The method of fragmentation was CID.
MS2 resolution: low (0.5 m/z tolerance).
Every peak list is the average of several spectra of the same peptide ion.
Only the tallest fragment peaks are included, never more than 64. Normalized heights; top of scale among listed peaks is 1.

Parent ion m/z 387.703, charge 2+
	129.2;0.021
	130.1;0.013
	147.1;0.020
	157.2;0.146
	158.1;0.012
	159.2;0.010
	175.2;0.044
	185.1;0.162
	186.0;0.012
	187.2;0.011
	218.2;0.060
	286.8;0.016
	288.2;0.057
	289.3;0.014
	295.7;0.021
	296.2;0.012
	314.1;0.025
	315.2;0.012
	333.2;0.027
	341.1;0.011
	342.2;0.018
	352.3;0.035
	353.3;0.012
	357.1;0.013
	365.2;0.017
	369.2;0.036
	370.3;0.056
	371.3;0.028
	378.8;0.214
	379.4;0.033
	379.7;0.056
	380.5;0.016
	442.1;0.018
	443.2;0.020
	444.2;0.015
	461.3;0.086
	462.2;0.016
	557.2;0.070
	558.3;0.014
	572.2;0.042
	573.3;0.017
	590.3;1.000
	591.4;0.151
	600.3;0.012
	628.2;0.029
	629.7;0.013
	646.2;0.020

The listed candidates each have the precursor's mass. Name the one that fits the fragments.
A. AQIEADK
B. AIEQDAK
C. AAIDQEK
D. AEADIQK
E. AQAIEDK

AIEQDAK, option B.

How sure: 0.99
Labelled peaks:
147.1 y1
218.2 y2
333.2 y3
461.3 y4
590.3 y5
295.7 y5^2+
352.3 y6^2+
185.1 b2
314.1 b3
557.2 b5
628.2 b6
572.2 y5-18
157.2 a2
378.8 p-18^2+
462.2 y4 13C
558.3 b5 13C
573.3 y5-18 13C
591.4 y5 13C